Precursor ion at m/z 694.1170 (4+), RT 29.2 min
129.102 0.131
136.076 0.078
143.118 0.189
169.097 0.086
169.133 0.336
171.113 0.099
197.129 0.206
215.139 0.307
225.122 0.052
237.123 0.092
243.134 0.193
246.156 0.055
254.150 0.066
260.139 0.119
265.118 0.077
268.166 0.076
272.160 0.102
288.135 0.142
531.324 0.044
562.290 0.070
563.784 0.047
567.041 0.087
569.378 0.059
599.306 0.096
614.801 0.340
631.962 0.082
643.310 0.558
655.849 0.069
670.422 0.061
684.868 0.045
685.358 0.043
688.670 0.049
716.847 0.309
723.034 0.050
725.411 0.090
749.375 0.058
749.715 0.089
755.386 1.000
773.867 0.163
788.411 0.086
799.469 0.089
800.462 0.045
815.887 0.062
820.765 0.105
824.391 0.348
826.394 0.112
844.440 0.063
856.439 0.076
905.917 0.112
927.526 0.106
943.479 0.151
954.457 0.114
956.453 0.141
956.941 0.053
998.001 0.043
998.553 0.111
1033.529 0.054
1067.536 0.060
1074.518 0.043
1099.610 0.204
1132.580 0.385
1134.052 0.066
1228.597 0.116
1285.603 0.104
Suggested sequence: ELAPVPTAGLKEDGEKAIQTYSAQEK (high)
Molecular formula: C121H197N31O43 | Calculated monoisotopic mass: 2772.4182 Da | Matched intensity: 34% | Bonds covered: 11 of 25 | Protein match: Organic solvent tolerance-like N-terminal domain-containing protein (Amuc_0678, B2UPY0) | Taxon: Akkermansia muciniphila
Peak annotations: 129.102 (y1-H2O), 136.076 (imm. Y), 215.139 (a2), 225.122 (b2-H2O), 243.134 (b2), 268.166 (int APV), 562.290 (y5), 723.034 (y20 3+), 755.386 (y21 3+), 788.411 (y22 3+), 820.765 (y23 3+), 826.394 (y7), 844.440 (y24 3+), 954.457 (y8), 998.001 (y18 2+), 1033.529 (y19 2+), 1067.536 (y9), 1132.580 (y21 2+)

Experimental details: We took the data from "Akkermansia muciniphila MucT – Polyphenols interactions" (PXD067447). The sample material stems from Akkermansia muciniphila ATCC BAA-835. The sample: strain: MucT (ATCC BAA-835); material: cells; medium: basal medium; treatment: vehicle control; time: 12 h. Protease used: trypsin. Fragmentation: HCD; instrument: Orbitrap Exploris 480.